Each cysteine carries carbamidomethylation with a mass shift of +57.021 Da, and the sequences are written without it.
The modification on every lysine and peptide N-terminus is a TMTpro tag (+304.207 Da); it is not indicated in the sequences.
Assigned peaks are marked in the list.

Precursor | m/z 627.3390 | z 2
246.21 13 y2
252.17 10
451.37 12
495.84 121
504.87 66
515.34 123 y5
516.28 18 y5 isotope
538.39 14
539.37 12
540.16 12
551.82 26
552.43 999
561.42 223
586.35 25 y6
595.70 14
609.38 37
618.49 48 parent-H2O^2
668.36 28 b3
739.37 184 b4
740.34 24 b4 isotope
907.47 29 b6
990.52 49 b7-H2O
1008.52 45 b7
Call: SFEAPATIN (confidence 99%)
PTMs: only the fixed ones
Precursor error: +0.8 ppm
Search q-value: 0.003
From protein: Serine-threonine kinase receptor-associated protein (STRAP, Q9Y3F4)
Species: Homo sapiens
Observed mass: 1252.663 Da
Peptide ends: one end was not made by the enzyme
Residues whose order the peaks leave open: S1-E3, P5-A6, I8-N9

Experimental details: Sample organism: Homo sapiens. Conditions of this sample: strain: HEK293; material: streptavidin pulldown of cell lysate; extract: biotinylated proteins (BASU proximity labelling, streptavidin enrichment); mixed conditions: ZIKV sfRNA-BoxB or control RNA motif, Zika virus or mock infection. The sample was digested using trypsin. Instrument used: Q Exactive HF. Fragmentation used: CID. Fragment tolerance: 0.5 m/z.